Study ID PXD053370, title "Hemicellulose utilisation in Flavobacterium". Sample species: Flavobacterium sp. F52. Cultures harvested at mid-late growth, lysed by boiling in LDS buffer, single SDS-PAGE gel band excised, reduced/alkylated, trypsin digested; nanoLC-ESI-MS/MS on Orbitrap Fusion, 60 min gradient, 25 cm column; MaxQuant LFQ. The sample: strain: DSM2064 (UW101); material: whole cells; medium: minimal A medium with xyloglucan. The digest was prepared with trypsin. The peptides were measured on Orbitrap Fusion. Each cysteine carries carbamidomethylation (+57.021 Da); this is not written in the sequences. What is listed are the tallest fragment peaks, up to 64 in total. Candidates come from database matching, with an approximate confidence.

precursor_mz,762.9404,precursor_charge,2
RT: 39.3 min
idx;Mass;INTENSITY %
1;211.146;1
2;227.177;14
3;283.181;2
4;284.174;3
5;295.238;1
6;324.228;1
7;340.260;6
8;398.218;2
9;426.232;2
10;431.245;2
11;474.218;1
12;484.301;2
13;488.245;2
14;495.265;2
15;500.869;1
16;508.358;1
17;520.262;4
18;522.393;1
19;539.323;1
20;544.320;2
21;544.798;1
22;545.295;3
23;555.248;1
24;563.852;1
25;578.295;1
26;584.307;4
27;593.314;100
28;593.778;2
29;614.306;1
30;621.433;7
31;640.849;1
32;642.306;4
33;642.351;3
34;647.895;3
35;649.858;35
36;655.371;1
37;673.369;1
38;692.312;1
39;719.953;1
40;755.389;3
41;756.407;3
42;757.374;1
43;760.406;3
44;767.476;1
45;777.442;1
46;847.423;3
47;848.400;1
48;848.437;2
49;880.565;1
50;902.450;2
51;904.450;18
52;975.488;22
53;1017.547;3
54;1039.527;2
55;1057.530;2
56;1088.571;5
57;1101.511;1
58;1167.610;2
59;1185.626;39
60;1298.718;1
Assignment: IIIPLAGSSEIFHK [very high]
PTMs: none; Theoretical neutral mass: 1523.8712 Da; Error: -3.2 ppm; Backbone bonds with an ion: 11 of 13; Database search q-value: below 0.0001; Precursor neutral mass: 1523.866 Da; Order not fixed by the main ion series: H13-K14
Ion assignments:
593.314	y11^2
1185.626	y11
649.858	y12^2
975.488	y9
904.450	y8
227.177	b2
621.433	b6
340.260	b3
1088.571	y10
584.307	y11-H2O^2
847.423	y7
760.406	y6
284.174	y2
1167.610	y11-H2O
431.245	y3
398.218	internal IFH
426.232	internal PLAGS
488.245	y9^2
544.320	y4
1298.718	y12
324.228	internal IIP
640.849	y12-H2O^2
673.369	y5
211.146	internal IP
544.798	y10^2